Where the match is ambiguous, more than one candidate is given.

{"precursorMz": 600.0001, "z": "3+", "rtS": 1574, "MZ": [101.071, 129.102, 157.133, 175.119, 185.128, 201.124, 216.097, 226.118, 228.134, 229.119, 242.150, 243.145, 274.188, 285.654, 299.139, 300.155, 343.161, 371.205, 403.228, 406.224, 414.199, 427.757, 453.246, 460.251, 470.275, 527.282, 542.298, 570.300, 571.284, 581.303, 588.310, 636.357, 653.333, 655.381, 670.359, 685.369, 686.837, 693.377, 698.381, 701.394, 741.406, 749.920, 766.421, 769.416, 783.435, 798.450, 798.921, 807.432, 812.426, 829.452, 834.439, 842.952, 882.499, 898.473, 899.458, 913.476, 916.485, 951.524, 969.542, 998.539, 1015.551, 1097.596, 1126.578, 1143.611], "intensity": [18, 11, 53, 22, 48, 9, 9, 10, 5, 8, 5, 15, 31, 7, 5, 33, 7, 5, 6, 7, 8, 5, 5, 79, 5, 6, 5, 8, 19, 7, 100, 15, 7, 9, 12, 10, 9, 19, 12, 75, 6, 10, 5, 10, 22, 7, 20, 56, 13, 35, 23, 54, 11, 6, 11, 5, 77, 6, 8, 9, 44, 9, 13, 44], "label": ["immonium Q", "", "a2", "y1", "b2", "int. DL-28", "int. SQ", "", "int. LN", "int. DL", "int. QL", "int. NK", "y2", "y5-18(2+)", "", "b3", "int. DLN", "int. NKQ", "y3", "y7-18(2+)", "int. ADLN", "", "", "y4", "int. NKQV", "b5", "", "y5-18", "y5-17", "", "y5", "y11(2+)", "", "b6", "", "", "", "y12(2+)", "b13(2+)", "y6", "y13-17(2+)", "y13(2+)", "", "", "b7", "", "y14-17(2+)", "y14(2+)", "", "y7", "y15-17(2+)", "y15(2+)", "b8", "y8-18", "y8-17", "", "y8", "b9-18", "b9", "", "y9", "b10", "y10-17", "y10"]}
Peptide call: IADLNKQVSQLQGEVR
Confidence: 99%
Mods: none | Molecular formula: C76H132N24O26 | Precursor mass error: +2.2 ppm | Share of listed intensity explained: 89% | Cleavages seen: 15 of 15 | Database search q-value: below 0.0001 | Protein match: Uncharacterized protein (Amuc_1426, B2UKX5) | Protein positions: 207-222

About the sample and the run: The biological material was derived from Akkermansia muciniphila ATCC BAA-835. Experimental condition: strain: MucT (ATCC BAA-835); material: cells; medium: basal medium; treatment: vehicle control; time: 12 h. The proteins underwent trypsin digestion. Acquired on Orbitrap Exploris 480 with HCD.